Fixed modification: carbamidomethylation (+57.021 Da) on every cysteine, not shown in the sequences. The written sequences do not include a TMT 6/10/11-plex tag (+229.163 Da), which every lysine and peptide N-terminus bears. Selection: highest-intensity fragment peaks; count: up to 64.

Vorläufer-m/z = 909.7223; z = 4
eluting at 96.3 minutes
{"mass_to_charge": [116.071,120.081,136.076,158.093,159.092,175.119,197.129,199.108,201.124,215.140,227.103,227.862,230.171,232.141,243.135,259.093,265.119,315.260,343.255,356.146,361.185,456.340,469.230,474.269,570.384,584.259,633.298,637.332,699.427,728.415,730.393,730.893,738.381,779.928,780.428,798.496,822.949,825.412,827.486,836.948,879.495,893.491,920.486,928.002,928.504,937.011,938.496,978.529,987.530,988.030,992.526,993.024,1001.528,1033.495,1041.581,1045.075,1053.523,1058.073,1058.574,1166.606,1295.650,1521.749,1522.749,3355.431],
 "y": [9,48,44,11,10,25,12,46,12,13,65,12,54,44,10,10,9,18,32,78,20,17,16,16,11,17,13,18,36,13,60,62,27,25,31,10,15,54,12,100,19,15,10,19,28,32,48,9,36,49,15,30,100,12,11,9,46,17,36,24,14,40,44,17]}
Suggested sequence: ILNEVQDRFDVNISELPEEIDLSTYIEGR (prob. 99%)
Modified residues: only the fixed ones
Precursor mass error: +0.9 ppm
Backbone bonds with an ion: 24 of 28
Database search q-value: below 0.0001
Protein: ATP-dependent RNA helicase WM6 (Hel25E, Q27268)
Organism: Drosophila melanogaster
Precursor neutral mass: 3634.860 Da
Explained peaks: 175.119 = y1, 232.141 = y2, 361.185 = y3, 474.269 = y4, 637.332 = y5, 738.381 = y6, 825.412 = y7, 938.496 = y8, 1053.523 = y9, 1166.606 = y10, 1295.650 = y11, 1521.749 = y13, 343.255 = b1, 456.340 = b2, 570.384 = b3, 699.427 = b4, 798.496 = b5, 1041.581 = b7, 730.393 = b10++, 779.928 = b11++, 836.948 = b12++, 893.491 = b13++, 937.011 = b14++, 1001.528 = b15++, 1058.073 = b16++, 158.093 = y1-NH3, 920.486 = y8-H2O, 928.002 = b14-H2O++, 992.526 = b15-H2O++, 993.024 = b15-NH3++, 315.260 = a1, 199.108 = internal PE-CO, 201.124 = internal IS, 215.140 = internal EL-CO, 227.103 = internal PE, 243.135 = internal EL, 259.093 = internal EE, 265.119 = internal TY, 356.146 = internal PEE, 469.230 = internal ELPE, 584.259 = internal PEEID, 120.081 = immonium F, 136.076 = immonium Y, 230.171 = tag ion, 730.893 = b10++ M+1, 780.428 = b11++ M+1, 928.504 = b14-H2O++ M+1, 1058.574 = b16++ M+1, 1522.749 = y13 M+1

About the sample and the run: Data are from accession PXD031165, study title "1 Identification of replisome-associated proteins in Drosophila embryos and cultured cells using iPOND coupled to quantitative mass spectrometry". The biological material was derived from Drosophila melanogaster. The sample: extract: iPOND streptavidin pull-down of EdU-labelled nascent chromatin; multiplexed conditions: EdU pulse and thymidine chase replicates. Proteins were digested with trypsin. MS2 fragmentation method: HCD.